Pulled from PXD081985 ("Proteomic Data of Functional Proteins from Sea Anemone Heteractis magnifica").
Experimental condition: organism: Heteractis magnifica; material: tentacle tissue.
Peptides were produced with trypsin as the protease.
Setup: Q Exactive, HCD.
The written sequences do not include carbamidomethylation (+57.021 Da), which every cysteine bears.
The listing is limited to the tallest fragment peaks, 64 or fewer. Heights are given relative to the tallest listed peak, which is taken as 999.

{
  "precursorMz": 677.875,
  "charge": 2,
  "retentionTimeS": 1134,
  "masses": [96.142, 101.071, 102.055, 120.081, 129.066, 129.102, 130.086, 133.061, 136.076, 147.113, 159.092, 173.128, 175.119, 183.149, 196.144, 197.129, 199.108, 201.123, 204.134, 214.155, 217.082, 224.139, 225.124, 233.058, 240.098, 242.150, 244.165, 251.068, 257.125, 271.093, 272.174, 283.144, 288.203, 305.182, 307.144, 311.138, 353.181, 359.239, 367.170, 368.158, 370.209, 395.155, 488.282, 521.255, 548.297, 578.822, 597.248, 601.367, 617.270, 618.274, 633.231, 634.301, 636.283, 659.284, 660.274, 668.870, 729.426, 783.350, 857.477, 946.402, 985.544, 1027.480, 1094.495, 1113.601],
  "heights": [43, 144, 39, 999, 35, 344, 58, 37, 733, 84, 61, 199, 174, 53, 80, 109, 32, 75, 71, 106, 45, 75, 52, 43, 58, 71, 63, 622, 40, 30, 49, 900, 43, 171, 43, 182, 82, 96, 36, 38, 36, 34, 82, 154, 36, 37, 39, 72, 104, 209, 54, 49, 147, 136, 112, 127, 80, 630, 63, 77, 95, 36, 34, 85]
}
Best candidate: QLQQQQLEALR
Estimated probability: 99%
Monoisotopic mass: 1353.7365 Da | Explained intensity: 18% | Bonds covered: 9 of 10 | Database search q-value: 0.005 | Neutral mass: 1353.735 Da | Order not fixed by the main ion series: Q1-L2
Fragment assignments:
101.071 a_1
102.055 imm. E
175.119 y_1
214.155 a_2
224.139 b_2-H2O
225.124 b_2-NH3
242.150 b_2
288.203 y_2
353.181 b_3-NH3
359.239 y_3
370.209 b_3
488.282 y_4
548.297 y_9-H2O++
601.367 y_5
668.870 prec-H2O++
729.426 y_6
857.477 y_7
985.544 y_8
1113.601 y_9